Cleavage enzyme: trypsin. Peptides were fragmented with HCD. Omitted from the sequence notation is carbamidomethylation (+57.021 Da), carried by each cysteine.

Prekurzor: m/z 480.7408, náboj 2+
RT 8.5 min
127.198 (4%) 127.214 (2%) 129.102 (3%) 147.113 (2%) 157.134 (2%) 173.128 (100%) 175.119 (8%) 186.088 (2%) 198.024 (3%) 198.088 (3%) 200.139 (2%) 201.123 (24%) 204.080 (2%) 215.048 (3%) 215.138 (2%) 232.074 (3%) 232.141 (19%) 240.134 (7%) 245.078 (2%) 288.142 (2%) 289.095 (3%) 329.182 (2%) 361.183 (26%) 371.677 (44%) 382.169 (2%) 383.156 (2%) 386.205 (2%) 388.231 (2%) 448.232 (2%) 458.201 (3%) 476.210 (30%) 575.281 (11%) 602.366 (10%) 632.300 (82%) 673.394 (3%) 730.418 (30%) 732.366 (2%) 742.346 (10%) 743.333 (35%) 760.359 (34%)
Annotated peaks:
173.13,a2+
175.12,y1+
186.09,internal QG
201.12,b2+
232.14,y2+
245.08,internal DE
288.14,y5++
329.18,b3+
361.18,y3+
371.68,y7-H2O++
386.21,b4+
458.20,y4-H2O+
476.21,y4+
575.28,y5+
632.30,y6+
742.35,y7-H2O+
743.33,y7-NH3+
760.36,y7+
Candidates: {"SLQGVDEGR": "near certain, 99%"}
Elemental formula: C38H65N13O16
Calculated monoisotopic mass: 959.4672 Da
Mass error: -0.2 ppm
Cleavages seen: 7 of 8
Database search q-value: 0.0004
Neutral mass: 959.467 Da
Order not fixed by the main ion series: S1-L2